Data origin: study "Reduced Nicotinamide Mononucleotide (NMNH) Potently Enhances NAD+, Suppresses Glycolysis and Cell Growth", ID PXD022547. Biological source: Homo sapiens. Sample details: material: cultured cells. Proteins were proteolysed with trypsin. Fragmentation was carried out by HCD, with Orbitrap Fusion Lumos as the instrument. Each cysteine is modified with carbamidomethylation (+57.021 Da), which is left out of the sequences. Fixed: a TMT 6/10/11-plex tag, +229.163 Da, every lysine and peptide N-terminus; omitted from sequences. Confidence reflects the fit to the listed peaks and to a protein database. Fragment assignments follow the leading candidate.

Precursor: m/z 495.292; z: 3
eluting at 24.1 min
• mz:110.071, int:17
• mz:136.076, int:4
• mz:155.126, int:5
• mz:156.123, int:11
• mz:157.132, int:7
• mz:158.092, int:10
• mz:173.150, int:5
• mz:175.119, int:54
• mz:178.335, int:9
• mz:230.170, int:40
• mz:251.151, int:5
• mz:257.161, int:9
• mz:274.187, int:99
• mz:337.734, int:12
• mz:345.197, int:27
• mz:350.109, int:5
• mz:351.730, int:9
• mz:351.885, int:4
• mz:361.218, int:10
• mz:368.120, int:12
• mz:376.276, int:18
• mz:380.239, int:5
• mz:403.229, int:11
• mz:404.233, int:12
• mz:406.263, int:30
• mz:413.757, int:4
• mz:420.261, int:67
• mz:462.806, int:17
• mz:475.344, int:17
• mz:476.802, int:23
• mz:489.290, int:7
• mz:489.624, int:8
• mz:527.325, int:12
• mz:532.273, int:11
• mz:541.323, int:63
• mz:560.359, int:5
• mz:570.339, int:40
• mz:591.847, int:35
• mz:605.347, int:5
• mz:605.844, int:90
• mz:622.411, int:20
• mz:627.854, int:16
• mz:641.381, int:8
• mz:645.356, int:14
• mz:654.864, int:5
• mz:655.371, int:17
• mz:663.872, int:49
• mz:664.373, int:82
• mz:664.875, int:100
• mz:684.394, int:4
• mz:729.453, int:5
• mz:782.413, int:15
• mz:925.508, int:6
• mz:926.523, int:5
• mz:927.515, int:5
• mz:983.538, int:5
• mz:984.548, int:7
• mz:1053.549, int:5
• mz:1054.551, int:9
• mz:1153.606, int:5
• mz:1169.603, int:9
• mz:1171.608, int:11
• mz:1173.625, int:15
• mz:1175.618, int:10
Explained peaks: immonium H (110.071); y1-NH3 (158.092); y1 (175.119); tag ion (230.170); int HI (251.151); y2-NH3 (257.161); y2 (274.187); b1 (345.197); b2++ (351.730); y3 (403.229); b3++ (420.261); b4++ (476.802); p-H2O+++ (489.290); p-H2O+++ isotope (489.624); y4 (532.273); b5++ (541.323); y7++ (570.339); b6++ (605.844); y5 (645.356); y6 (782.413)
Possible peptides: {"DKHIEEVR": "99%"}
Mods: only the fixed ones
Molecular formula: C59[13C]8H112N16[15N]2O19
Monoisotopic mass: 1482.8560 Da
Matched intensity: 49%
Backbone bonds with an ion: 7 of 7
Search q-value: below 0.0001
Protein: Stathmin (STMN1, P16949)
Position in protein: 127-134
Organism: Homo sapiens
Observed mass: 1482.854 Da
Residues whose order the peaks leave open: none